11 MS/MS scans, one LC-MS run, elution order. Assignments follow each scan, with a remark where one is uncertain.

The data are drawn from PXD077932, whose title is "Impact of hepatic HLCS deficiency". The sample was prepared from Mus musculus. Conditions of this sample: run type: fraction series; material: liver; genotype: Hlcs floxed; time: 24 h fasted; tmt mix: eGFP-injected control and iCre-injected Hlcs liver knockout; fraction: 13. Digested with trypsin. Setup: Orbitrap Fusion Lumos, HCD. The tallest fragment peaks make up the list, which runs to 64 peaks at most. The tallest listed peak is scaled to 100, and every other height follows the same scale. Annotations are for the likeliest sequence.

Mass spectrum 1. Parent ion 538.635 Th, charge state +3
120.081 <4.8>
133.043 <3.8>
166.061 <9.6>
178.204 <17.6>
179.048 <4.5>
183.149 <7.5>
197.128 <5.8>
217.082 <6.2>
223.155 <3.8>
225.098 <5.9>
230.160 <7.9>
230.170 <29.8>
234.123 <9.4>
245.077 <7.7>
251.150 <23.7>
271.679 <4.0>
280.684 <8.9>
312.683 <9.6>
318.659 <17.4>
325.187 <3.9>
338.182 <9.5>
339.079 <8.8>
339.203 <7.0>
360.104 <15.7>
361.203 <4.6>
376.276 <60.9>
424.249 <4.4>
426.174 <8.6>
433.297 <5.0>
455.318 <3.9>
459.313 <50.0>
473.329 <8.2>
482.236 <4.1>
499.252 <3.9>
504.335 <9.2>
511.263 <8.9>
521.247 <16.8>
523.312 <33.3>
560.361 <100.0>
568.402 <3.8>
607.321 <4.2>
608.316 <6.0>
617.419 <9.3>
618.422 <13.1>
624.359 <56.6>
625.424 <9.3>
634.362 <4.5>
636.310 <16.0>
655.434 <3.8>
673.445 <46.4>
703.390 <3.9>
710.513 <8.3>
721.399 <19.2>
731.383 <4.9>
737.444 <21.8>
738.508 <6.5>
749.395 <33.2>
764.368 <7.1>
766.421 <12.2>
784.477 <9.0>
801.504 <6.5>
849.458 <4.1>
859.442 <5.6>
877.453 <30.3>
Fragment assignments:
223.155,a2
230.170,cleaved tag
251.150,b2
280.684,y3-CH4SO^2
312.683,y3^2
318.659,b7^2
325.187,internal GGPL
338.182,b3
339.203,internal PLQ
376.276,y1
424.249,y5-H2O^2
459.313,y2-CH4SO
482.236,b5
521.247,b6-H2O
523.312,y2
560.361,y3-CH4SO
608.316,a7
624.359,y3
636.310,b7
673.445,y4-CH4SO
721.399,a8
731.383,b8-H2O
737.444,y4
749.395,b8
801.504,y5-CH4SO
849.458,a9
859.442,b9-H2O
877.453,b9
Candidate: IHSSGGPLQITM(ox)K(tmt)
Confidence: 0.99
Mods: oxidation on M12 and a TMT 6/10/11-plex tag on K13 | Bond coverage: 9 of 12

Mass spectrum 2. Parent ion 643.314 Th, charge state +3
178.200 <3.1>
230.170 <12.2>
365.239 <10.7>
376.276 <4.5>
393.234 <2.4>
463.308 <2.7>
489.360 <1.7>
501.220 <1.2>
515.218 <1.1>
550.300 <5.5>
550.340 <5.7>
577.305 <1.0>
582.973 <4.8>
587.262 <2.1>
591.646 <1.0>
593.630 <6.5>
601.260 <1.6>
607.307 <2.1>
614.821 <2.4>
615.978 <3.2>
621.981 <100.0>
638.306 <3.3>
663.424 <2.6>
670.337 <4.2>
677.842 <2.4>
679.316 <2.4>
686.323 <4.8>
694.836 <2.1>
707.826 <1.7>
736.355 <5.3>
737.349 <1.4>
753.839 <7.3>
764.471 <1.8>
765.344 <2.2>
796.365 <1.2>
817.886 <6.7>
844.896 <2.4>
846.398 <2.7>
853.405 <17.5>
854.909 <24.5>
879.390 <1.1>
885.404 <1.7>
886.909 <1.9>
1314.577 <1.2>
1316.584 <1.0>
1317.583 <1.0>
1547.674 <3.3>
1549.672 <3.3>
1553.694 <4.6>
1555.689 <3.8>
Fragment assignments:
230.170,cleaved tag
365.239,a1
376.276,y1
393.234,b1
463.308,y2
550.340,y3
614.821,y9^2
621.981,precursor-CH4SO^3
663.424,y4
686.323,y10-NH3^2
694.836,y10^2
764.471,y5
Candidate: (tmt)-YM(ox)C(cam)ENQATISSK(tmt) and a sodium ion in place of a proton (+21.982 Da), position not fixed by the fragments
Confidence: 0.40

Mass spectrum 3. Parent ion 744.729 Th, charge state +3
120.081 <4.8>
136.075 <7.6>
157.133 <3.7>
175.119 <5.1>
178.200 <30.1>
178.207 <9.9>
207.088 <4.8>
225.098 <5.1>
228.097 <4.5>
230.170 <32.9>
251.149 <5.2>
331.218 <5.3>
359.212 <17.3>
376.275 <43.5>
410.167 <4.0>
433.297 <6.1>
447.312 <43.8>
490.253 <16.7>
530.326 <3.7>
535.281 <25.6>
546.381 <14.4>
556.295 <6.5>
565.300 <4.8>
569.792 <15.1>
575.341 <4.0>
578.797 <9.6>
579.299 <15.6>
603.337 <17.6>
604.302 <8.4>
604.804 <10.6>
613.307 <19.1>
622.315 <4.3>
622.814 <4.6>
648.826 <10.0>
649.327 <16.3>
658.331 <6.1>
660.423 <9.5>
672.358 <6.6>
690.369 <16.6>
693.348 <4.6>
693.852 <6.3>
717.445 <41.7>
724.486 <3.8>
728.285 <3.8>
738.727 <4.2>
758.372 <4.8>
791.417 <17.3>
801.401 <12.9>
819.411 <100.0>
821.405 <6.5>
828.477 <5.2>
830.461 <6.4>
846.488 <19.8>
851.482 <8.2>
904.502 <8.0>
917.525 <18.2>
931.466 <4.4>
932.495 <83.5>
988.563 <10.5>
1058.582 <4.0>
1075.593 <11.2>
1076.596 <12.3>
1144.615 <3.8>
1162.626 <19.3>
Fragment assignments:
207.088,internal HS-H2O
225.098,internal HS
230.170,cleaved tag
251.149,internal LH
331.218,a1
359.212,b1
376.275,y1
447.312,y2
490.253,b2
535.281,b7^2
546.381,y3
569.792,b8-H2O^2
575.341,a3
578.797,b8^2
579.299,b8^2 M+1
603.337,b3
613.307,b9-H2O^2
622.315,b9^2
622.814,b9^2 M+1
648.826,b10-H2O^2
649.327,b10-H2O^2 M+1
660.423,y4
672.358,b4-H2O
690.369,b4
693.348,b11^2
693.852,b11^2 M+1
717.445,y5
738.727,precursor-NH3^3
791.417,a5
801.401,b5-H2O
819.411,b5
828.477,y6-H2O
846.488,y6
904.502,a6
917.525,y7
932.495,b6
988.563,y8
1075.593,y9
1076.596,y9 M+1
1144.615,y10-H2O
1162.626,y10
Candidate: (tmt)-EMISELHSSAAEGNVAK(tmt) picked at isotope +1
Confidence: 0.99
Mods: a TMT 6/10/11-plex tag on the N-terminus and a TMT 6/10/11-plex tag on K17 | Bond coverage: 16 of 16

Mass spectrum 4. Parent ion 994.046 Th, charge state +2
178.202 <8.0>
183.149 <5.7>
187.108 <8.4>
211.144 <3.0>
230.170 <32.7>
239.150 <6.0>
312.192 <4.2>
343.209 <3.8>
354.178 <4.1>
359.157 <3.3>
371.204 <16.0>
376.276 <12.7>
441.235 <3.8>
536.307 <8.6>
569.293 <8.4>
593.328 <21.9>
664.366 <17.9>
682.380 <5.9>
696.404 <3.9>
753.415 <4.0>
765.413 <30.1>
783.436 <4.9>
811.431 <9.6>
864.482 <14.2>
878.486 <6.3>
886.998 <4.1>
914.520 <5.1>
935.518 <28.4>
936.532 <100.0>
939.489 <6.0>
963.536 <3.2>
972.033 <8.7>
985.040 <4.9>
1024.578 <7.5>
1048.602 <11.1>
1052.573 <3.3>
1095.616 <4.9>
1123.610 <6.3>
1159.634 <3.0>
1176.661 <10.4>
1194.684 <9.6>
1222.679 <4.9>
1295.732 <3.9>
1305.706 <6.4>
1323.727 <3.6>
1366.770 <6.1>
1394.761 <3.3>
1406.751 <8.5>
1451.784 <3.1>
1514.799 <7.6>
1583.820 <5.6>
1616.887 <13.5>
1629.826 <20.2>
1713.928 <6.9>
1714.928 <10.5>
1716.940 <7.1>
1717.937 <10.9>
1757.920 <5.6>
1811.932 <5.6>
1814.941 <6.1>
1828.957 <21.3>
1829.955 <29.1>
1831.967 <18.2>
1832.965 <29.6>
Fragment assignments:
183.149,internal PI-CO
187.108,a2
211.144,internal PI
230.170,cleaved tag
312.192,internal PIT
343.209,a3
354.178,b3-NH3
359.157,internal TEQ
371.204,b3
376.276,y1
441.235,internal PITE
536.307,y2
569.293,internal PITEQ
593.328,y3
664.366,y4
682.380,internal PITEQI
765.413,y5
783.436,a7
811.431,b7
864.482,y6
878.486,y14-NH3^2
886.998,y14^2
935.518,y7
936.532,y15^2
939.489,b8
985.040,precursor-H2O^2
1024.578,a9
1048.602,y8
1052.573,b9
1095.616,a10
1123.610,b10
1159.634,y9-NH3
1176.661,y9
1194.684,a11
1222.679,b11
1295.732,a12
1305.706,y10
1323.727,b12
1366.770,a13
1394.761,b13
1406.751,y11
1451.784,b14
1616.887,y13
Candidate: DVRPITEQIAVTAGC(cam)K(tmt)
Confidence: 0.99
Mods: carbamidomethylation on C15 and a TMT 6/10/11-plex tag on K16 | Bond coverage: 14 of 15

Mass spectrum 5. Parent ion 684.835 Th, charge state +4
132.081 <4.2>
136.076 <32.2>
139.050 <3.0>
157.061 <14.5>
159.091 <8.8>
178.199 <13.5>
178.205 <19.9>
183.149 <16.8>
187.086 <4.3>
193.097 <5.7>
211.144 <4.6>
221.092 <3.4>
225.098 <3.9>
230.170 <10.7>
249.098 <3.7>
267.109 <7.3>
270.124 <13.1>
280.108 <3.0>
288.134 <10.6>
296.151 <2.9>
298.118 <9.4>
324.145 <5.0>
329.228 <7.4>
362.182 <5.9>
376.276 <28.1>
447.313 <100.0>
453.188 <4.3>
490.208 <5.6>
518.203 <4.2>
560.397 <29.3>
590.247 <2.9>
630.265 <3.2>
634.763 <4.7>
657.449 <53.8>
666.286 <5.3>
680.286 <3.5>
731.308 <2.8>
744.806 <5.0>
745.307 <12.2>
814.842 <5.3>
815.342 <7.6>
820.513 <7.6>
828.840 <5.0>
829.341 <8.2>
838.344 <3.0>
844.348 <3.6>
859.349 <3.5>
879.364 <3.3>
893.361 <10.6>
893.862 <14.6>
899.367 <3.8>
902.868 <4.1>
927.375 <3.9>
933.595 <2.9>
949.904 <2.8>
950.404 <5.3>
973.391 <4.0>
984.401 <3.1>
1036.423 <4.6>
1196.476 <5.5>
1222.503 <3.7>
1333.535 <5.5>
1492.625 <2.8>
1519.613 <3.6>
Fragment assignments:
136.076,Y immonium
159.091,W immonium
183.149,internal PI-CO
193.097,internal GY-CO
211.144,internal PI
221.092,internal GY
225.098,internal SH
230.170,cleaved tag
249.098,internal HE-H2O
267.109,internal HE
288.134,a2
296.151,internal HW-CO
298.118,b2-H2O
324.145,internal HW
329.228,y4^2
376.276,y1
447.313,y2
453.188,internal WHE
518.203,b4-H2O
560.397,y3
590.247,internal HWHE
657.449,y4
820.513,y5
828.840,b14-H2O^2
829.341,b14-H2O^2 M+1
893.361,b15-H2O^2
893.862,b15-H2O^2 M+1
927.375,b8-H2O
933.595,y6
949.904,b16-H2O^2
950.404,b16-H2O^2 M+1
984.401,b9-H2O
1196.476,b11-H2O
1333.535,b12-H2O
1519.613,b13-H2O
Candidate: EWGYASHNGPDHWHELYPIAK(tmt)
Confidence: 0.90
Mods: a TMT 6/10/11-plex tag on K21 | Bond coverage: 6 of 20

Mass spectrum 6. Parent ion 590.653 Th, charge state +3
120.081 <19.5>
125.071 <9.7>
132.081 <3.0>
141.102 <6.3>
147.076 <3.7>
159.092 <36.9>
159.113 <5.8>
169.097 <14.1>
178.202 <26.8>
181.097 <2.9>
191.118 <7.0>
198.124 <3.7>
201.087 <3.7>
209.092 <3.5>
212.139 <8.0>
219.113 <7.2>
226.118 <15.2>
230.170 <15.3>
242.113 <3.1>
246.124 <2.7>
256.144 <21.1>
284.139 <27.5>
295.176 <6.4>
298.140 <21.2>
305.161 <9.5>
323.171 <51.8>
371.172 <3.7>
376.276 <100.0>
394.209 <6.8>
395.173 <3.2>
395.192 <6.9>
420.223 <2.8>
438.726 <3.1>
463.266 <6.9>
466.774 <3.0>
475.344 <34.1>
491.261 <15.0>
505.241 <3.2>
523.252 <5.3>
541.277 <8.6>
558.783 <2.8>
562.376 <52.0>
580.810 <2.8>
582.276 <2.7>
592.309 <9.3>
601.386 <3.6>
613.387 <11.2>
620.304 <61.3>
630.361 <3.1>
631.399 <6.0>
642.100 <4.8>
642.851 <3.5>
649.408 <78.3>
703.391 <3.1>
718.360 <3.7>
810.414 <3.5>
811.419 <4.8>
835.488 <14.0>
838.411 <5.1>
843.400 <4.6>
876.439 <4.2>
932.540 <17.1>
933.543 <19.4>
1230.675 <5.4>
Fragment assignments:
120.081,F immonium
141.102,internal AP-CO
159.092,W immonium
169.097,internal AP
191.118,a2
198.124,internal PQ-CO
201.087,internal AE
219.113,b2
226.118,internal PQ
230.170,cleaved tag
256.144,internal PW-CO
284.139,internal PW
298.140,internal PAE
323.171,internal PPQ
371.172,internal PWS
376.276,y1
394.209,internal APPQ
395.192,internal PAEP
420.223,internal PPQP
466.774,y6^2
475.344,y2
491.261,internal PPQPA
523.252,internal PQPAE
541.277,b5
562.376,y3
620.304,internal PPQPAE
631.399,y4-H2O
649.408,y4
810.414,a8
835.488,y5
838.411,b8
932.540,y6
933.543,y6 M+1
Candidate: FAPPQPAEPWSSVK(tmt)
Confidence: 0.99
Mods: a TMT 6/10/11-plex tag on K14 | Bond coverage: 8 of 13

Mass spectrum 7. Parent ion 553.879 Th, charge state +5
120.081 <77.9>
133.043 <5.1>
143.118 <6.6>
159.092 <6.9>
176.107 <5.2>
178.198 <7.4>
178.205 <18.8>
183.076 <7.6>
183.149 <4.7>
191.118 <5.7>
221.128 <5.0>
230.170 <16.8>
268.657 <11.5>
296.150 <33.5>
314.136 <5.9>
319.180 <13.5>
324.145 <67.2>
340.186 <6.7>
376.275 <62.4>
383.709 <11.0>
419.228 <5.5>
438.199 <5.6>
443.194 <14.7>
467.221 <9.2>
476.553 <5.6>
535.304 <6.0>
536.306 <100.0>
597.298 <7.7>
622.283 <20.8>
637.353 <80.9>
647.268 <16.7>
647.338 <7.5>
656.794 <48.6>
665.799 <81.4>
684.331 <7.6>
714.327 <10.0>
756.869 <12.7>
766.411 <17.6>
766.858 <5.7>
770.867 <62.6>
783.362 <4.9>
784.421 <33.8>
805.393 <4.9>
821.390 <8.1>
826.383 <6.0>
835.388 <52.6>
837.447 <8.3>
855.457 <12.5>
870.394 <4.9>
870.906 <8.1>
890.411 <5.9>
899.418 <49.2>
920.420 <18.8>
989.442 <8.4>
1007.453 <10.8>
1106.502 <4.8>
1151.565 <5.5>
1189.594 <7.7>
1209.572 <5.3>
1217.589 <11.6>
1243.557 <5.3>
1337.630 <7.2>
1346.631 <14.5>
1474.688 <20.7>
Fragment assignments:
120.081,F immonium
133.043,C(cam) immonium
159.092,W immonium
230.170,cleaved tag
268.657,y2^2
296.150,a2
319.180,y3^2
324.145,b2
340.186,internal PLE
376.275,y1
383.709,y4-H2O^2
419.228,y5-H2O^2
443.194,b3-H2O
476.553,b12^3
536.306,y2
622.283,b10^2
637.353,y3
647.268,b5
656.794,b11-H2O^2
665.799,b11^2
714.327,b12^2
766.411,y4-H2O
770.867,b13^2
784.421,y4
826.383,b14-H2O^2
835.388,b14^2
837.447,y5-H2O
855.457,y5
870.906,b15^2
890.411,b16-H2O^2
899.418,b16^2
1243.557,b10
Candidate: HWHADLRPDDSPLEAGLAFTC(cam)K(tmt)
Confidence: 0.99
Mods: carbamidomethylation on C21 and a TMT 6/10/11-plex tag on K22 | Bond coverage: 14 of 21

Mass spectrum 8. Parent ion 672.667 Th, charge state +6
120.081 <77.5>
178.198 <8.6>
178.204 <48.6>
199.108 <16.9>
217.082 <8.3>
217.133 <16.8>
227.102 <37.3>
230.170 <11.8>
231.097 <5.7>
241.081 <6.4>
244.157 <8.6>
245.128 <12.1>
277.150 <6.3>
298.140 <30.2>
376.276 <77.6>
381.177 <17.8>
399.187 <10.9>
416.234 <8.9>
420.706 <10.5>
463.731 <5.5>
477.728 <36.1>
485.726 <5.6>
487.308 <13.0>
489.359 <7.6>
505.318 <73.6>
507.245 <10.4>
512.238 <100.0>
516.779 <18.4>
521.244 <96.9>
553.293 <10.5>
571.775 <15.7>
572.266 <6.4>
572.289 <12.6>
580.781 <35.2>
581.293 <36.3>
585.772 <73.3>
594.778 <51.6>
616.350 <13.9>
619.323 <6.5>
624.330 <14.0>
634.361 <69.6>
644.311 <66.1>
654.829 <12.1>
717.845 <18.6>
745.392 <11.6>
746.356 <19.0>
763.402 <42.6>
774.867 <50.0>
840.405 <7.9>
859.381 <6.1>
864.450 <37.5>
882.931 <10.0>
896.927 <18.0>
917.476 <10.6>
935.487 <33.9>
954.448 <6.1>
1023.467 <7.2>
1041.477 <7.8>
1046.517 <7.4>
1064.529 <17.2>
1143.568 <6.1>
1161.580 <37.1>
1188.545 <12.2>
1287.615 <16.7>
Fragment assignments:
120.081,F immonium
199.108,internal PE-CO
217.082,internal SE
217.133,internal PF-CO
227.102,internal PE
230.170,cleaved tag
231.097,internal TE
244.157,y2-H2O^2
245.128,internal PF
277.150,b3^2
298.140,internal PEA
376.276,y1
399.187,internal PEAT
416.234,b2
420.706,b6^2
477.728,b7^2
487.308,y2-H2O
505.318,y2
512.238,b8-H2O^2
521.244,b8^2
553.293,b3
572.289,y8-H2O^2
581.293,y8^2
585.772,b9-H2O^2
594.778,b9^2
616.350,y3-H2O
624.330,b4
634.361,y3
644.311,b10^2
654.829,y9^2
717.845,b11^2
745.392,y4-H2O
746.356,b12^2
763.402,y4
774.867,b13^2
840.405,b6
864.450,y5
896.927,b15^2
917.476,y6-H2O
935.487,y6
954.448,b7
1023.467,b8-H2O
1041.477,b8
1046.517,y7-H2O
1064.529,y7
1143.568,y8-H2O
1161.580,y8
1188.545,b9
1287.615,b10
Candidate: (tmt)-ADHASENSFVFGGPFLTDESSLLAFPEATEEEK(tmt) picked at isotope +1
Confidence: 0.99
Mods: a TMT 6/10/11-plex tag on the N-terminus and a TMT 6/10/11-plex tag on K33 | Bond coverage: 21 of 32

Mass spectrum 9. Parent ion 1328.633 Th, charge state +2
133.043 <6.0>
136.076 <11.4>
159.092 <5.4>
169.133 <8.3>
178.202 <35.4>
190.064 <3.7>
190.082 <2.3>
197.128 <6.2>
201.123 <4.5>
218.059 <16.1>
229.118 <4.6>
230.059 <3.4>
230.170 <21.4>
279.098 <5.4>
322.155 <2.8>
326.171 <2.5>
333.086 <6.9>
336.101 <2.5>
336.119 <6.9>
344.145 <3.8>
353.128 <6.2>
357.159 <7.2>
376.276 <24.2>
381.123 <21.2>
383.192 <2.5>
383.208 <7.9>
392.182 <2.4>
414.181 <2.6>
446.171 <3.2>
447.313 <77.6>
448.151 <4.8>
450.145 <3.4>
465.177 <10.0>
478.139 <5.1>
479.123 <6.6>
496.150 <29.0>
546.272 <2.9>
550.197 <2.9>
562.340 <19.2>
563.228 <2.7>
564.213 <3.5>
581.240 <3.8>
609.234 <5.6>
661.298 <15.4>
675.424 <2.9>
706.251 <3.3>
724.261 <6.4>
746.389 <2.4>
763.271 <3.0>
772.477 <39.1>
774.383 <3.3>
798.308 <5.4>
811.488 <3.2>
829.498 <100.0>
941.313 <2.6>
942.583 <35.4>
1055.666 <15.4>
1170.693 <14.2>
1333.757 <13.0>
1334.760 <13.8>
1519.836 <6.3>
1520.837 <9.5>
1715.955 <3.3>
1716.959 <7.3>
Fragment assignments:
133.043,a1
136.076,Y immonium
159.092,W immonium
169.133,internal PV-CO
190.064,a2
197.128,internal PV
201.123,internal DL-CO
218.059,b2
229.118,internal DL
230.170,cleaved tag
279.098,internal YD
326.171,internal PLD
333.086,internal DGC(cam)
336.119,internal GYD
344.145,internal DLD
353.128,a3
357.159,internal C(cam)PV
376.276,y1
381.123,b3
383.192,internal GPLD
383.208,internal PVW
392.182,internal YDL
414.181,internal GC(cam)PV
446.171,internal LDGC(cam)
447.313,y2
465.177,internal WYD
478.139,b4-H2O
496.150,b4
546.272,internal PVWY
562.340,y3
581.240,a5
609.234,b5
661.298,internal PVWYD
675.424,y4
706.251,b6-H2O
724.261,b6
763.271,b7-H2O
772.477,y5
774.383,internal PVWYDI
811.488,y6-H2O
829.498,y6
941.313,b8
942.583,y7
1055.666,y8
1170.693,y9
1333.757,y10
1334.760,y10 M+1
1519.836,y11
1520.837,y11 M+1
1715.955,y13
Candidate: C(cam)GYDLDGC(cam)PVWYDIIGPLDAK(tmt)
Confidence: 0.99
Mods: carbamidomethylation on C1, carbamidomethylation on C8 and a TMT 6/10/11-plex tag on K21 | Bond coverage: 17 of 20

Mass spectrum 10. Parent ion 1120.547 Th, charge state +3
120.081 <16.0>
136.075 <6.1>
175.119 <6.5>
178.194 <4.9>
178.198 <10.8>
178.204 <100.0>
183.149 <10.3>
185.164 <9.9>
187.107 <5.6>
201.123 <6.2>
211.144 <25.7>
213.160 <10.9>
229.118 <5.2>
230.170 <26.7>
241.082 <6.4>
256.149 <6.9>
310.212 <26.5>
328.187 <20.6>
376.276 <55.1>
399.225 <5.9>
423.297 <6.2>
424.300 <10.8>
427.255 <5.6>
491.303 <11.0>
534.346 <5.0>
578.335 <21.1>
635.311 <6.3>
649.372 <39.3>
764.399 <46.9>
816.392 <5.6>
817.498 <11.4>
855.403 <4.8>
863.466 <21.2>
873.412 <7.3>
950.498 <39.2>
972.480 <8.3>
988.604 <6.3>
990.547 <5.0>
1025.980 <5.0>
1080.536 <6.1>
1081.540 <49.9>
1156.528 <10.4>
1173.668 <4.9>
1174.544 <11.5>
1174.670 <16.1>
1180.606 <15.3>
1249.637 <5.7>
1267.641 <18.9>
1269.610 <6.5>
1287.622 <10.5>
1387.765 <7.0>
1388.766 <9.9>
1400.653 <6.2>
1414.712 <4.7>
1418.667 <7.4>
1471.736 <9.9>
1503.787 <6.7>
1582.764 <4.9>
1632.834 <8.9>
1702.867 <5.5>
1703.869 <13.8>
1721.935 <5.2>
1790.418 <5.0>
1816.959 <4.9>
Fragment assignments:
120.081,F immonium
185.164,a2
187.107,internal SV
201.123,internal SI
213.160,b2
229.118,internal LD
230.170,cleaved tag
328.187,b3
376.276,y1
399.225,internal LDVA
427.255,b4
491.303,y2
578.335,y3
649.372,y4
764.399,y5
816.392,b8
855.403,b9-H2O
863.466,y6
873.412,b9
950.498,y7
972.480,b10
1081.540,y8
1156.528,b12-H2O
1174.544,b12
1180.606,y9
1249.637,y10-H2O
1267.641,y10
1269.610,b13-H2O
1287.622,b13
1400.653,b14-H2O
1414.712,y11
1418.667,b14
1471.736,y12
1582.764,y13-H2O
Candidate: VLDVAC(cam)GTGVDSIMLVEEGFSVMSVDASDK(tmt)
Confidence: 0.99
Mods: carbamidomethylation on C6 and a TMT 6/10/11-plex tag on K30 | Bond coverage: 21 of 29

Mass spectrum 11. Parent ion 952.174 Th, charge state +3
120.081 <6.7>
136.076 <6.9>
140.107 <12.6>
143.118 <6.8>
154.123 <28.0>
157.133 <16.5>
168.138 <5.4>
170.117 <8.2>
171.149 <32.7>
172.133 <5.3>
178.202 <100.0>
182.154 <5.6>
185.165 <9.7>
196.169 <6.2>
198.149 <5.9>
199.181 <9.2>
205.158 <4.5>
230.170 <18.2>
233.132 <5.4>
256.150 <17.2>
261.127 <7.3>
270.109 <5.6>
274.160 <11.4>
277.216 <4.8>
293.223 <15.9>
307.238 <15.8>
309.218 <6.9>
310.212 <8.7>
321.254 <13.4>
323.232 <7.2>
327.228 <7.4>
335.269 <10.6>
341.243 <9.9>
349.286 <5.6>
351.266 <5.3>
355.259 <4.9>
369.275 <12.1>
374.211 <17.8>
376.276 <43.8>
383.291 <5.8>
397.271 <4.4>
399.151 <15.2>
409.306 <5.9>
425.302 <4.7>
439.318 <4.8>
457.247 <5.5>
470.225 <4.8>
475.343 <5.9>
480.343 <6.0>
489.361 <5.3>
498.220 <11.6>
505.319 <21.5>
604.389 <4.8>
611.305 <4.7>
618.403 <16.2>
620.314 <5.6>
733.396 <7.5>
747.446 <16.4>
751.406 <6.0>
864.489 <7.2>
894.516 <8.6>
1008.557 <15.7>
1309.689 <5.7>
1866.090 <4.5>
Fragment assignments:
120.081,F immonium
136.076,Y immonium
230.170,cleaved tag
233.132,a2
261.127,b2
270.109,internal PDG
310.212,b3-CH4SO
374.211,b3
376.276,y1
399.151,internal PDGE
498.220,internal PDGEV
505.319,y2
611.305,internal PDGEVI
618.403,y3
620.314,b5-H2O
733.396,b6-H2O
747.446,y4
751.406,b6
864.489,b7
894.516,y5
1008.557,y6
1309.689,y9
Candidate: M(ox)LIYTILPDGEVIADSVNFEIEK(tmt)
Confidence: 0.99
Mods: oxidation on M1 and a TMT 6/10/11-plex tag on K23 | Bond coverage: 11 of 22